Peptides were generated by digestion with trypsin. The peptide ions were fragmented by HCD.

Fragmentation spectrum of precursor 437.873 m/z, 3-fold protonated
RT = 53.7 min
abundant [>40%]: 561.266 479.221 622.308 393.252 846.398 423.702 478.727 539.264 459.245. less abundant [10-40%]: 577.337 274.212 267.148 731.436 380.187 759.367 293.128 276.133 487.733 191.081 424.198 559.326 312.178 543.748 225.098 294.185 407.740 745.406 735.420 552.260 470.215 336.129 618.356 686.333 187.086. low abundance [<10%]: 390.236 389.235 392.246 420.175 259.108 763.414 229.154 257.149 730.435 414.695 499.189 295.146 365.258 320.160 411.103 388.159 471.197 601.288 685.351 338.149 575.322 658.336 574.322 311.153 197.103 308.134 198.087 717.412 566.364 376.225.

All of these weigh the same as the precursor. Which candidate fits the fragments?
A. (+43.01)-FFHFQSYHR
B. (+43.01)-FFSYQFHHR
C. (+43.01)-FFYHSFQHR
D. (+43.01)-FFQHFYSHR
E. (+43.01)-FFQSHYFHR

E = (+43.01)-FFQSHYFHR. Matched ions (b and y): 5 for A, 5 for B, 5 for C, 7 for D and 11 for E.

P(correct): 0.99
Peaks accounted for: 561.266 -> y(8)^2; 479.221 -> y(7)-NH3^2; 622.308 -> y(4); 846.398 -> y(6); 423.702 -> y(6)^2; 478.727 -> y(7)-H2O^2; 459.245 -> y(3); 380.187 -> y(5)^2; 759.367 -> y(5); 276.133 -> int FQ; 487.733 -> y(7)^2; 191.081 -> b(1); 312.178 -> y(2); 225.098 -> int SH; 552.260 -> y(8)-H2O^2; 414.695 -> y(6)-H2O^2; 388.159 -> int SHY; 338.149 -> b(2); 197.103 -> int SH-CO